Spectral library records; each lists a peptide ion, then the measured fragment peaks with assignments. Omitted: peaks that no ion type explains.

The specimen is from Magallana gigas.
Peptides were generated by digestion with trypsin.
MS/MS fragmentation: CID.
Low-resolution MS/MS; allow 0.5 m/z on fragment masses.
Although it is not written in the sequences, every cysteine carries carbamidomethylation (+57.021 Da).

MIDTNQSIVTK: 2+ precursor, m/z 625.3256
217.17: 19 a2
245.23: 13 b2
248.21: 7 y2
347.31: 14 y3
360.24: 6 b3
460.29: 7 y4
461.29: 6 b4
503.37: 8 y9^2
547.38: 11 y5
616.51: 100 precursor-H2O^2
675.44: 8 y6
789.51: 14 y7
885.49: 6 b8-H2O
890.50: 16 y8
891.47: 6 y8+i
903.45: 7 b8
1002.47: 9 b9
1005.52: 78 y9
1006.46: 33 y9+i
Confidence: 99%